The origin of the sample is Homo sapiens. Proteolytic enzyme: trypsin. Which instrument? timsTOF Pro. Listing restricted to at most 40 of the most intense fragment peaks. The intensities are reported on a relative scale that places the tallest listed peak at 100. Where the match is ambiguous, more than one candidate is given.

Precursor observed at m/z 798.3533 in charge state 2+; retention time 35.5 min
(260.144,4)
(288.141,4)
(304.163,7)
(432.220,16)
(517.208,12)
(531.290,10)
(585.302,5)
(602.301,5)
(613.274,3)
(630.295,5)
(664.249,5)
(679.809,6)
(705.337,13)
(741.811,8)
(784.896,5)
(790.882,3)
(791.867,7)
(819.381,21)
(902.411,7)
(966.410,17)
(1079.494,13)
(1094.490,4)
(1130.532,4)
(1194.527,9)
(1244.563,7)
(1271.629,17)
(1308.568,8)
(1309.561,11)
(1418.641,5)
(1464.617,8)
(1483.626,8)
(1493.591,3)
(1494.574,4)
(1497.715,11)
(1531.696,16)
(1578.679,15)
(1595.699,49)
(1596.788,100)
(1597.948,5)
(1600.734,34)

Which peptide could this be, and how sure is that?
1) LC[+71.0371]NDLM[+15.9949]NC[+71.0371]VQER (0.99)

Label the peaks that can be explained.
  304.163 y2
  432.220 y3
  531.290 y4
  705.337 y5
  819.381 y6
  966.410 y7
  1079.494 y8
  1194.527 y9
  1308.568 y10
  741.811 y11^2+
  288.141 b2
  517.208 b4
  630.295 b5
  902.411 y7-CH4SO
  1130.532 y9-CH4SO
  1244.563 y10-CH4SO
  1464.617 y11-H2O
  613.274 b5-NH3
  260.144 a2
  602.301 a5
  1595.699 prec
  1309.561 y10 isotope

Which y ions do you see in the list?
y2, y3, y4, y5, y6, y7, y8, y9, y10 and y11.

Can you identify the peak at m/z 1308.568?
The ion at m/z 1308.568 is y10, corresponding to the last 10 residues (NDLMNCVQER), charge 1+.

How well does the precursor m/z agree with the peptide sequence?
Taking 798.3524 as the calculated m/z, the error equals +1.2 ppm.

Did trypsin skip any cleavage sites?
Missed sites: 0.